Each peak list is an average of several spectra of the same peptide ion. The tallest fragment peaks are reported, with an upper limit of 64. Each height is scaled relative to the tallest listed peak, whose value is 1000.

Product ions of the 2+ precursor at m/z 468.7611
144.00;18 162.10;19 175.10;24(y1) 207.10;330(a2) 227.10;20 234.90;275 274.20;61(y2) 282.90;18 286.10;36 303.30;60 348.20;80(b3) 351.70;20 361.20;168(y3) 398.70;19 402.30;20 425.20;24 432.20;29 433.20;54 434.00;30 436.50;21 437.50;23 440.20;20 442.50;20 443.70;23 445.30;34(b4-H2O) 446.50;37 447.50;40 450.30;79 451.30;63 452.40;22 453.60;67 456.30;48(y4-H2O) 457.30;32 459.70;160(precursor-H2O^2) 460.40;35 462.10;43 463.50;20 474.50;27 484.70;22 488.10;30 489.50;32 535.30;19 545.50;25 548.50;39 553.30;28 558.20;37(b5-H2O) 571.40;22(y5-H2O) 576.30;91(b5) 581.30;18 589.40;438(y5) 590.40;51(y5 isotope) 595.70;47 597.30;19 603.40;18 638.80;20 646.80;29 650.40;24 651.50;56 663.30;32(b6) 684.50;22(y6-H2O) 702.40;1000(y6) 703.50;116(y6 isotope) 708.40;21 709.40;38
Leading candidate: SFLDLSVR
Match confidence: 99%
PTMs: none
Calculated monoisotopic mass: 935.5076 Da
Explained intensity: 62%
Bonds covered: 5 of 7
Source protein: Probable UTP--glucose-1-phosphate uridylyltransferase (fyu1, P78811)
Position in protein: 139-146

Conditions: Sample from Schizosaccharomyces pombe. Fragment ions were generated by CID. Fragment m/z values are accurate only to about 0.5.